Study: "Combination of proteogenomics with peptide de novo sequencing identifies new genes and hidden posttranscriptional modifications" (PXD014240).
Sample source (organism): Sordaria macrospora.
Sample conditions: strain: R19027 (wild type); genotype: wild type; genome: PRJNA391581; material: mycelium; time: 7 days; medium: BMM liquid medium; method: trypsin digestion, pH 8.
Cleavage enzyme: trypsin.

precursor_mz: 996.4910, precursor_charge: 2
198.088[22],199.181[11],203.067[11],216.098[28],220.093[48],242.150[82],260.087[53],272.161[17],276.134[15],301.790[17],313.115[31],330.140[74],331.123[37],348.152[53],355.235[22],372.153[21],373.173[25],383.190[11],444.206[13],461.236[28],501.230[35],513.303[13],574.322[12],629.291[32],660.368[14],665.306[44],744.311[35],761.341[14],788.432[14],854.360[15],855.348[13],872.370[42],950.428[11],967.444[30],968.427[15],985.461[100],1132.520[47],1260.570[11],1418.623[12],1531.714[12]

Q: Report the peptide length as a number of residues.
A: Peptide length = 18 residues.

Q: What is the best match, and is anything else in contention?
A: SGDLQQDQIFQSALLQSN, high, 99%

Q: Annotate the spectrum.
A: 985.461 (b9), 242.150 (internal LQ), 330.140 (y3-H2O), 260.087 (b3), 348.152 (y3), 220.093 (y2), 1132.520 (b10), 872.370 (b8), 331.123 (y3-NH3), 501.230 (b5), 744.311 (b7), 629.291 (b6), 967.444 (b9-H2O), 216.098 (internal QS), 461.236 (y4), 373.173 (b4), 355.235 (internal LLQ), 198.088 (internal QS-H2O), 372.153 (internal QQD), 272.161 (internal SAL), 968.427 (b9-NH3), 276.134 (internal FQ), 854.360 (b8-H2O), 855.348 (b8-NH3), 444.206 (y4-NH3), 1531.714 (b14), 574.322 (y5), 1260.570 (b11), 203.067 (y2-NH3)